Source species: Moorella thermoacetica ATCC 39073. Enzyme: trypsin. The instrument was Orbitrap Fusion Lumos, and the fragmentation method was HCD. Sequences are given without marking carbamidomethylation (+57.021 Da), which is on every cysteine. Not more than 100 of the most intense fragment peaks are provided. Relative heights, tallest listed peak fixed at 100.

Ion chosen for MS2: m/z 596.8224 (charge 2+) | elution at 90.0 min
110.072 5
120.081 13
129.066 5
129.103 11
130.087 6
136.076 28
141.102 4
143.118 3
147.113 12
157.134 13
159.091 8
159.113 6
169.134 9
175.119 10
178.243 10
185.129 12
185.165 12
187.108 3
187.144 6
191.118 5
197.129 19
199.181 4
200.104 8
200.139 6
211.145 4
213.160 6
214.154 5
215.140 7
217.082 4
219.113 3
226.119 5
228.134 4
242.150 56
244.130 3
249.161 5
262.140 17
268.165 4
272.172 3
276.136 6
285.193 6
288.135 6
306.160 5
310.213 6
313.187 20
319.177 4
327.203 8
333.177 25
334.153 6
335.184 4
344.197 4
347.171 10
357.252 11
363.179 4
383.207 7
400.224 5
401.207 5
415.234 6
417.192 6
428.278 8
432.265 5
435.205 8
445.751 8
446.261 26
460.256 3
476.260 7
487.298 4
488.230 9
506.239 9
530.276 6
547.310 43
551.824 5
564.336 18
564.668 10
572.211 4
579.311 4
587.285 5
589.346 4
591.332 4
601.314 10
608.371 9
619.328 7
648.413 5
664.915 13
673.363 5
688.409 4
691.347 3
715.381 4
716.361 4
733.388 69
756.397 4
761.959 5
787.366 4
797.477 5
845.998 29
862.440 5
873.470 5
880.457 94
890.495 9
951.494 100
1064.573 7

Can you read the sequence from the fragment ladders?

From precursor m/z 596.8224 and charge 2+, the neutral mass comes to 1191.630 Da.

y ladder, starting at 19.018 for water plus a proton, read from the C-terminus:
y1 147.113: +128.095 = K
y2 262.140: +115.027 = D
y3 333.177: +71.037 = A
y4 446.261: +113.084 = L/I
y5 547.310: +101.049 = T
y6 733.388: +186.078 = W
y7 880.457: +147.069 = F
y8 951.494: +71.037 = A
y9 1064.573: +113.079 = L/I
How far from the last y ion to MH+? 128.06 = a gap (could be Q, or A + G, in either order)

Reading from the N-terminal end, the b series starts at a proton (1.007):
b? 129.066: +128.059 = a gap (could be Q, or A + G, in either order)
b? 242.150: +113.084 = L/I
b? 313.187: +71.037 = A
b? 460.256: +147.069 = F

From these steps alone: <128.059>LAFWTLADK. I and L are not distinguished.

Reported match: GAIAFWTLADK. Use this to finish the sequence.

128.059 Da is GA, whose residues add up to 128.059.
Whole peptide: calculated 1191.629 Da, measured 1191.630.

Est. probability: 99%
Ion assignments: {"147.113": "y1", "262.140": "y2", "333.177": "y3", "446.261": "y4", "547.310": "y5", "733.388": "y6", "880.457": "y7", "951.494": "y8", "1064.573": "y9", "129.066": "b2", "242.150": "b3", "313.187": "b4", "460.256": "b5", "129.103": "y1-18", "130.087": "y1-17", "244.130": "y2-18", "715.381": "y6-18", "716.361": "y6-17", "862.440": "y7-18", "214.154": "a3", "285.193": "a4", "157.134": "int(AI-28)", "185.129": "int(AI)", "187.144": "int(TL-28)", "191.118": "int(AF-28)", "197.129": "int(TL-18)", "215.140": "int(TL)", "219.113": "int(AF)", "288.135": "int(WT)", "306.160": "int(FW-28)", "334.153": "int(FW)", "417.192": "int(FWT-18)", "435.205": "int(FWT)", "506.239": "int(AFWT)", "120.081": "F immonium", "159.091": "W immonium"}